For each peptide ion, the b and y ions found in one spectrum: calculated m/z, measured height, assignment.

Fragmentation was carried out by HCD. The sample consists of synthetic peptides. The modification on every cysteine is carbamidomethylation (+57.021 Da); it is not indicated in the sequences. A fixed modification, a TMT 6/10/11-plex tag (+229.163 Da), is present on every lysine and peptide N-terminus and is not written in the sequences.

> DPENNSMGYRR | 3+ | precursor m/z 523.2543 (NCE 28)
175.119 ... 10 y1
345.197 ... 48 b1
385.192 ... 3 y6++
442.214 ... 2 y7++
499.235 ... 27 y8++
551.305 ... 6 y4
571.292 ... 12 b3
612.283 ... 100 y10++
682.345 ... 2 y5
685.335 ... 8 b4
697.322 ... 14 b10++
799.378 ... 2 b5
886.410 ... 3 b6

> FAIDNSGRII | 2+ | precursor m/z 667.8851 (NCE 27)
132.102 ... 2 y1
245.186 ... 9 y2
377.239 ... 25 b1
448.276 ... 16 b2
458.309 ... 3 y4
545.796 ... 69 b8++
561.360 ... 18 b3
602.338 ... 36 b9++
676.387 ... 100 b4
774.410 ... 12 y7
790.430 ... 5 b5
877.462 ... 4 b6
887.495 ... 10 y8
958.532 ... 16 y9

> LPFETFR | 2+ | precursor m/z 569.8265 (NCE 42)
175.119 ... 69 y1
322.187 ... 12 y2
343.254 ... 100 b1
423.235 ... 34 y3
440.307 ... 5 b2
552.278 ... 7 y4
587.375 ... 22 b3
699.346 ... 9 y5
716.418 ... 33 b4
796.399 ... 73 y6
817.466 ... 9 b5